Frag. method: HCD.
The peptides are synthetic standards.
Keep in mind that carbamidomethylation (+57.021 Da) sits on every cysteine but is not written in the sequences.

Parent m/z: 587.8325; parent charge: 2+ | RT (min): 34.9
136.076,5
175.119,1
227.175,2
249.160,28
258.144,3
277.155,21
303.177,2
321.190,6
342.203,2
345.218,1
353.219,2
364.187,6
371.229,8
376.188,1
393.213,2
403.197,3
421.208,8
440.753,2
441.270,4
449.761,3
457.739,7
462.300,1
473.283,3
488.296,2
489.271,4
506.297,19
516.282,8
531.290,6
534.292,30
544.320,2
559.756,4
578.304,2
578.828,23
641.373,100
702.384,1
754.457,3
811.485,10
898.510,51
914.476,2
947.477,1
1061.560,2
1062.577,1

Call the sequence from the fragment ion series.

From precursor m/z 587.8325 and charge 2+, the neutral mass comes to 1173.650 Da.

Here is the y series, read from the C-terminus and starting from water plus a proton (19.018):
y1 175.119: +156.101 = R
y2 303.177: +128.058 = Q
y4 473.283: +170.106 = a gap, perhaps A + V, or G + L/I
y5 544.320: +71.037 = A
y6 641.373: +97.053 = P
y7 754.457: +113.084 = L/I
y8 811.485: +57.028 = G
y9 898.510: +87.025 = S
Going from the last y ion to the whole peptide (MH+): 276.15 = a gap, perhaps L/I + Y

b ladder, read from the N-terminal end, beginning with a proton (1.007):
b2 277.155: +276.148 = a gap, perhaps L/I + Y
b3 364.187: +87.032 = S
b4 421.208: +57.021 = G
b5 534.292: +113.084 = L/I
b7 702.384: +168.092 = a gap, perhaps A + P

Sequence with mass gaps: {276.148}SGLPA{170.106}QR. Read L as L or I.

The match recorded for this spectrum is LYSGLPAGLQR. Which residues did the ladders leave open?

LY accounts for the 276.148 gap (calc. 276.147).
GL accounts for the 170.106 gap (calc. 170.106).
Total: 1173.651 Da calculated, 1173.650 Da from the precursor.

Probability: 99%
Annotation: imm(Y) 136.076 | y1+ 175.119 | a2+ 249.160 | int SGL 258.144 | b2+ 277.155 | y2+ 303.177 | y6++ 321.190 | b3+ 364.187 | a4+ 393.213 | b4-H2O+ 403.197 | b4+ 421.208 | y9-H2O++ 440.753 | y9++ 449.761 | y4+ 473.283 | a5+ 506.297 | b5-H2O+ 516.282 | y10++ 531.290 | b5+ 534.292 | y5+ 544.320 | precursor-H2O++ 578.828 | y6+ 641.373 | b7+ 702.384 | y7+ 754.457 | y8+ 811.485 | y9+ 898.510